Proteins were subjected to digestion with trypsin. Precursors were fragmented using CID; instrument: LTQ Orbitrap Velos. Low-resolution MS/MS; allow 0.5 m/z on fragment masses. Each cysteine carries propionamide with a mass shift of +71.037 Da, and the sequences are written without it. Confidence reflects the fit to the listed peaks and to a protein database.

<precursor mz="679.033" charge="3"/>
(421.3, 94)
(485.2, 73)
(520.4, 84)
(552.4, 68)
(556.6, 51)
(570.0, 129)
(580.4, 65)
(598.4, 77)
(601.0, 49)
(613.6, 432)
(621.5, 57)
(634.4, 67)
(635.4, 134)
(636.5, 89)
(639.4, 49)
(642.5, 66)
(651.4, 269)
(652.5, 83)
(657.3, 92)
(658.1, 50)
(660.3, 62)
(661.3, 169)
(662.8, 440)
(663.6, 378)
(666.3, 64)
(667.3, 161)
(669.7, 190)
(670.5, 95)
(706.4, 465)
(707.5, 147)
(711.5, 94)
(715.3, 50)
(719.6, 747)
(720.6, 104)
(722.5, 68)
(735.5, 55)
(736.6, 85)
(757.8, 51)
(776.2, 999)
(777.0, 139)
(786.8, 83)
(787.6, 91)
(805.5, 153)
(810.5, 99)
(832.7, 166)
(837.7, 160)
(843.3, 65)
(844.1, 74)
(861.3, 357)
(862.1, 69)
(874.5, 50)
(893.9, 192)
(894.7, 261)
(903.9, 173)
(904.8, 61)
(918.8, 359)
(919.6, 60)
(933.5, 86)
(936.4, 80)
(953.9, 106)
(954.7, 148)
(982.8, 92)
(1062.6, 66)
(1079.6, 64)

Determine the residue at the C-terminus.
That is lysine (K).

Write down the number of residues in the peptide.
Peptide length = 19 residues.

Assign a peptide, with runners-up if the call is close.
1. AGADGLLLVSPYYNKPTQK | confident

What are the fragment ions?
485.2: b6+
570.0: y9++
598.4: b7+
613.6: y10++
661.3: b13++
662.8: y11++
711.5: b8+
715.3: y6+
719.6: y12++
776.2: y13++
810.5: b9+
832.7: y14++
861.3: y15++
918.8: y16++
953.9: y17++
982.8: y18++